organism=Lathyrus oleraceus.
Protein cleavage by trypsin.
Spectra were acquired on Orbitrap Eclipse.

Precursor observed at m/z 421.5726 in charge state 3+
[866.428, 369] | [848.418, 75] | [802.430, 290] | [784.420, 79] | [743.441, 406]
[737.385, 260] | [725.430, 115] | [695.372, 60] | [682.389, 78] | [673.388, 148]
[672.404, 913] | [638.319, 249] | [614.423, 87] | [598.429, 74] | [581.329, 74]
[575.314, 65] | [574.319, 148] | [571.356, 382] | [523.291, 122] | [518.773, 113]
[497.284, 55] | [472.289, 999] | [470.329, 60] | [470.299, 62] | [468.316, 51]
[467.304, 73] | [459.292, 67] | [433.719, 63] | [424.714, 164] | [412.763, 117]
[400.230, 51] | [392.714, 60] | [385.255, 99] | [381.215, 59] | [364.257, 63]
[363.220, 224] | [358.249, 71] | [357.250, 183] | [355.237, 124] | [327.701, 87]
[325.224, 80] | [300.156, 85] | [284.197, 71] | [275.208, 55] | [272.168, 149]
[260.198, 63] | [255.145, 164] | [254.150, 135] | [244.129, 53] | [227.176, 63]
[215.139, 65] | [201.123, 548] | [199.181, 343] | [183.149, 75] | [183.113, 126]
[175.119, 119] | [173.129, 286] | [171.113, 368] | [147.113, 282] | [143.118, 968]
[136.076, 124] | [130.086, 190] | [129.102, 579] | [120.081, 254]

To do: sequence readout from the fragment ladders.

Neutral mass 1261.696 Da (precursor m/z 421.5726, 3+).

From a start of water plus a proton (19.018), the y ions read from the C-terminal end:
y1 147.113: +128.095 = K
y2 275.208: +128.095 = K
y4 523.291: +248.083 = a gap that could be M(+15.99) + T
y5 638.319: +115.028 = D
y6 737.385: +99.066 = V
y7 866.428: +129.043 = E
The gap from the last y ion to the whole peptide (MH+) is 396.28, which corresponds to an unassigned stretch

The b ions, taken from the N-terminus, build up from a proton (1.007):
b2 227.176: +226.169 = perhaps L/I + L/I
b3 284.197: +57.021 = G

Joining the ladders at b 284.197 and y 866.428: 113.09 = L/I

Sequence with mass gaps: <226.169>GLEVD<248.083>KK. L = Leu or Ile.

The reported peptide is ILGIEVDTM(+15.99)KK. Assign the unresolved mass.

226.169 Da is IL, whose residues add up to 226.168.
248.083 Da is TM(+15.99), whose residues add up to 248.083.
The peptide's calculated mass is 1261.695 Da.

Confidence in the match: very high
Fragment ions: {"y_1-H2O+": 129.102, "y_1-NH3+": 130.086, "y_1+": 147.113, "a_2+": 199.181, "b_2+": 227.176, "y_2+": 275.208, "b_3+": 284.197, "internal GIE": 300.156, "y_7-H2O++": 424.714, "y_7++": 433.719, "y_4-CH4SO+": 459.292, "y_9++": 518.773, "y_4+": 523.291, "y_5-CH4SO+": 574.319, "y_10++": 575.314, "y_5+": 638.319, "y_6-CH4SO+": 673.388, "y_6+": 737.385, "y_7-CH4SO+": 802.430, "y_7-H2O+": 848.418, "y_7+": 866.428}